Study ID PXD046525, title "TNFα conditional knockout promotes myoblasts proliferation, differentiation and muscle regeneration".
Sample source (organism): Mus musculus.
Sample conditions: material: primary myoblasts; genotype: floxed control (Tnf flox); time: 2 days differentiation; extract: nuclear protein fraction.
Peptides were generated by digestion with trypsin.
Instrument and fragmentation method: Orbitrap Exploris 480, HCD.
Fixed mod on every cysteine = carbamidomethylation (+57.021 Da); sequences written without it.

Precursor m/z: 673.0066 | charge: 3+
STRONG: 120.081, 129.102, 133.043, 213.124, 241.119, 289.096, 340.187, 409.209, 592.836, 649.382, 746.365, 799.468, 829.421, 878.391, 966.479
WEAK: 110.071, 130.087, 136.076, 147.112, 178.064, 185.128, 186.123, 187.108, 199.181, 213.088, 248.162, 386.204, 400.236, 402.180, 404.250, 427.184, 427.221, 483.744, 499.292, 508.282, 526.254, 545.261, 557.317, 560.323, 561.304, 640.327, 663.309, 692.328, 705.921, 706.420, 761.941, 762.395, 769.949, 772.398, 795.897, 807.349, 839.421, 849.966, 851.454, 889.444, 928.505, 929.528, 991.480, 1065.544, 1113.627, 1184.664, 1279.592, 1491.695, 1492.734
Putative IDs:
1. [Delta:H(2)C(2)]-VDVSVPDVDVHGPDWNLK	85%
Mods: an acetaldehyde adduct on the N-terminus
Calculated monoisotopic mass: 2015.9953 Da
Precursor mass error: +1.3 ppm
Share of listed intensity explained: 47%
Bond coverage: 11 of 17
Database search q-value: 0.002
Taxon: Mus musculus
Measured neutral mass: 2015.998 Da
Order not shown by the fragments: V1-D2, P6-D7, V8-D9, P13-D14, W15-L17
Fragment assignments:
ion	m/z
y1	147.112
y4	560.323
y6	772.398
y7	829.421
y8	966.479
y8++	483.744
y9	1065.544
y11++	640.327
y13++	746.365
y14++	795.897
y15++	839.421
b2	241.119
b3	340.187
b4	427.221
y1-H2O	129.102
y1-NH3	130.087
b4-H2O	409.209
b5-H2O	508.282
a2	213.124
VS internal	187.108
PD internal	213.088
PDVD internal	427.184
PDVDV internal	526.254
PDVDVH internal	663.309
immonium H	110.071